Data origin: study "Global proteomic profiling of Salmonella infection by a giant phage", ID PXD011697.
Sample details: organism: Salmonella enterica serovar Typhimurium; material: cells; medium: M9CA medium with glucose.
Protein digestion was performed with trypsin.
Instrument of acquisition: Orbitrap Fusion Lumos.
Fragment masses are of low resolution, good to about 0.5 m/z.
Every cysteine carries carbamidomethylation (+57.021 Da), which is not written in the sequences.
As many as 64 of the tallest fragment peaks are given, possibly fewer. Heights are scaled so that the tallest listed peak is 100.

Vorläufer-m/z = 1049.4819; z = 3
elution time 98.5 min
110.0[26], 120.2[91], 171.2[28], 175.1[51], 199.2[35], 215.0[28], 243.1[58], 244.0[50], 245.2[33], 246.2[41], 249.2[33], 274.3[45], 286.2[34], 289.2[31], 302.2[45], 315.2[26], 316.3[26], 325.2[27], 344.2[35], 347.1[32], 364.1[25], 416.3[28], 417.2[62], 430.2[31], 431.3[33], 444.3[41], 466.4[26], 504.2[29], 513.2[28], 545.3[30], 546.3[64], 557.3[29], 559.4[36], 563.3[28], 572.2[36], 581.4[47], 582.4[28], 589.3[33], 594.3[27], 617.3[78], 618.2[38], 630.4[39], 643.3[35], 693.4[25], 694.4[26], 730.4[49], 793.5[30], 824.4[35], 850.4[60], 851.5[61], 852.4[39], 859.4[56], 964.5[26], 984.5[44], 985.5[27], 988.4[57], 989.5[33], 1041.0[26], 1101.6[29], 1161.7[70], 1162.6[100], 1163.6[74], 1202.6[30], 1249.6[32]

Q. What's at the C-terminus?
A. R (arginine).

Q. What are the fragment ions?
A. 175.1: y1, 289.2: y2, 417.2: y3, 546.3: y4, 617.3: y5, 730.4: y6, 859.4: y7, 430.2: y7++, 988.4: y8, 1101.6: y9, 1202.6: y10, 466.4: b5, 594.3: b6, 693.4: b7, 347.1: b7++, 824.4: b8, 984.5: b9, 643.3: b12++, 325.2: a4, 110.0: H immonium, 120.2: F immonium, 618.2: y5 13C, 985.5: b9 13C, 989.5: y8 13C

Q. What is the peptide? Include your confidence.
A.
  GTGHIQVMCPGFAADCLETLEEIAEQNR, very high